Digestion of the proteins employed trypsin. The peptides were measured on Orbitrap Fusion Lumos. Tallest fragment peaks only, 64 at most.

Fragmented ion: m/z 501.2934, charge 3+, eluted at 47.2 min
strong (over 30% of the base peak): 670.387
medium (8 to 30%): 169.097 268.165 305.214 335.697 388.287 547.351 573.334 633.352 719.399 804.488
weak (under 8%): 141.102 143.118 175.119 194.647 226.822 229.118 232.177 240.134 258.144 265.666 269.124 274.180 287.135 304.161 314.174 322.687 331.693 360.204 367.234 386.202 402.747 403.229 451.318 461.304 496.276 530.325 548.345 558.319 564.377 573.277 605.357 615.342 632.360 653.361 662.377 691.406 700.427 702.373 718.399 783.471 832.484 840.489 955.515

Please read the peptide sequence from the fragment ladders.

Precursor neutral mass is 1500.858 Da (m/z 501.2934, charge state 3+).

y series read C-terminus first; origin at water plus a proton (19.018):
y1 175.119: +156.101 = R
y2 304.161: +129.042 = E
y3 403.229: +99.068 = V
y5 573.334: +170.105 = perhaps A + V, or G + L/I (order unknown)
y6 670.387: +97.053 = P
y7 783.471: +113.084 = L/I
y8 840.489: +57.018 = G
y9 955.515: +115.026 = D
Taking the last y ion from MH+ leaves 546.35 = perhaps K(+304.21) + N (order unknown)

For the b series, read from the N-terminus and start from a proton (1.007):
b2 547.351: +546.344 = perhaps K(+304.21) + N (order unknown)
b3 662.377: +115.026 = D
b4 719.399: +57.022 = G
b5 832.484: +113.085 = L/I

The steps fix [546.344]DGLP[170.105]VER, where a mass stands for residues that they leave open. Read L as L or I.

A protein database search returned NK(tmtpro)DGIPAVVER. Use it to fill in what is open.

- NK(tmtpro): calculated 546.345, observed 546.344
- AV: calculated 170.106, observed 170.105
Whole peptide: calculated 1500.858 Da, measured 1500.858.

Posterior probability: 0.99
Peak identities: y6 at 670.387, b4 at 719.399, y5 at 573.334, y6^2 at 335.697, b2 at 547.351, cleaved tag at 305.214, internal-GIP at 268.165, a5 at 804.488, internal-PA at 169.097, b3 at 662.377, y3 at 403.229, y1 at 175.119, b5 at 832.484, b3^2 at 331.693, internal-PA-CO at 141.102, b4^2 at 360.204, b2^2 at 274.180, y6-NH3 at 653.361, b2-NH3^2 at 265.666, b4-NH3 at 702.373, internal-PAVV at 367.234, y9 at 955.515, y3-NH3 at 386.202, y8 at 840.489, y2 at 304.161, internal-K(tmtpro)DG at 605.357, b3-H2O^2 at 322.687, y2-NH3 at 287.135, internal-PAVVE at 496.276, a4 at 691.406, internal-VE at 229.118, b2-NH3 at 530.325, y7 at 783.471